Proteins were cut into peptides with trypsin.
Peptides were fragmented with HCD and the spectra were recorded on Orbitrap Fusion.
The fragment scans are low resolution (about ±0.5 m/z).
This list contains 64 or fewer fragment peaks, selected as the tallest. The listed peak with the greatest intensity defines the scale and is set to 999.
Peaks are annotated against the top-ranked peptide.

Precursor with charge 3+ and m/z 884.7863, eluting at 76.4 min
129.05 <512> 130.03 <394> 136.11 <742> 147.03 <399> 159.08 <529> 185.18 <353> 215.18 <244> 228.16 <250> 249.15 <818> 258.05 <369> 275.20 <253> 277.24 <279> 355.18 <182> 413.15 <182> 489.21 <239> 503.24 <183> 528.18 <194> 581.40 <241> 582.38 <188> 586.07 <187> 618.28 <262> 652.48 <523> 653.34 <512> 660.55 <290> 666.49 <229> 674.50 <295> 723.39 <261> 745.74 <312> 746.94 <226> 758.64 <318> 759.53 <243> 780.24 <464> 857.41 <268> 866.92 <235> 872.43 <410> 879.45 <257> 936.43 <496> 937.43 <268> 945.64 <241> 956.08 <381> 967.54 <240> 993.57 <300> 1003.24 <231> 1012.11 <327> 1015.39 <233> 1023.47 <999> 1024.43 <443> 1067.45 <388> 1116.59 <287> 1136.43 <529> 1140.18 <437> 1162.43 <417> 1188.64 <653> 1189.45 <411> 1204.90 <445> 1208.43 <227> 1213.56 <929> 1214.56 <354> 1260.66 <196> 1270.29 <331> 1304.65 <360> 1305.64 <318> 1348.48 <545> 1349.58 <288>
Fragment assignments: y1 (147.03); y2 (275.20); y4 (489.21); y7 (879.45); y9 (1023.47); y10 (1136.43); y12 (1304.65); y13(2+) (745.74); y17(2+) (993.57); y18(2+) (1067.45); y20(2+) (1188.64); y21(2+) (1270.29); b7 (936.43); b9 (1162.43); b10 (1348.48); b11(2+) (723.39); b12(2+) (758.64); y1-H2O (129.05); b8-H2O (1015.39); a2 (249.15); b6 or y6 (780.24); immonium Y (136.11); immonium W (159.08); b7 isotope (937.43); y9 isotope (1024.43); y12 isotope (1305.64); b10 isotope (1349.58)
Rank 1: IYDQM[Oxidation]LRPEWPALGSVQYTIQK
Reliability: 0.99
Modifications: oxidation on M5; Calculated mass: 2651.3418 Da; Precursor error: -1.8 ppm